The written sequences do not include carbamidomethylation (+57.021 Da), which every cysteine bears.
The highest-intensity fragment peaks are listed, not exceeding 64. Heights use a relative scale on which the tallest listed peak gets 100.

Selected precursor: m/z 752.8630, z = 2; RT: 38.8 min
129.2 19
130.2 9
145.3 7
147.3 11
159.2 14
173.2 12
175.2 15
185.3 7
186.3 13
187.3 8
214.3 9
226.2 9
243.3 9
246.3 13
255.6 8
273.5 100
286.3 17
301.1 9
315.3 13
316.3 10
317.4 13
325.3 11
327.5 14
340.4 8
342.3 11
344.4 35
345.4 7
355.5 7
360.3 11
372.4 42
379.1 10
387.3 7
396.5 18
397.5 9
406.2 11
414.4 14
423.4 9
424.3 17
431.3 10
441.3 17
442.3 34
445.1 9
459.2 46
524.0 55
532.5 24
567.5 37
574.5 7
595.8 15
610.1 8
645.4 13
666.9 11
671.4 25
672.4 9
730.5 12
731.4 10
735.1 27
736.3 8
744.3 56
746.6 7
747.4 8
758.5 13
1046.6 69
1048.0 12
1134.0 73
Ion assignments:
| m/z | ion |
|---|---|
| 159.2 | b2 |
| 175.2 | y1 |
| 246.3 | y2 |
| 273.5 | b3 |
| 317.4 | y3 |
| 344.4 | a4 |
| 355.5 | b4-17 |
| 372.4 | b4 |
| 431.3 | a5 |
| 441.3 | b5-18 |
| 442.3 | b5-17 |
| 459.2 | b5 |
| 524.0 | y10^2 |
| 532.5 | y5 |
| 567.5 | y11^2 |
| 645.4 | y6 |
| 744.3 | precursor-18^2 |
| 1046.6 | y10 |
| 1134.0 | y11 |
Putative peptide: TGNVSPSGCLSQAAR
Probability correct: 99%
Chemical formula: C59H101N21O23S | Mass error: +1.0 ppm | Backbone bonds with an ion: 9 of 14 | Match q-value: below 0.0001 | Order not shown by the fragments: T1-G2, P6-C9, S11-Q12

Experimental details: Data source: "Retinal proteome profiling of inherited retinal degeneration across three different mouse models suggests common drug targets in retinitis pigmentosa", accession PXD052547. The sample originates from Mus musculus. The study profiles the retinal proteome of three inherited retinal degeneration mouse models (rd10, RhoP23H/WT and Rpe65 knockout) against age- and sex-matched wild-type mice to find shared disease pathways and drug targets in retinitis pigmentosa. Cohorts were raised at two institutions and measured in three facilities with data-dependent or data-independent acquisition. The runs here are P23H heterozygous retinas from one data-dependent acquisition cohort. Sample conditions: material: retina; genotype: RhoP23H/WT heterozygous; health: retinitis pigmentosa model (autosomal dominant). Protease: trypsin. The fragmentation method was HCD, and the measurements were made on Orbitrap Fusion Lumos. Fragment tolerance: 0.5 m/z.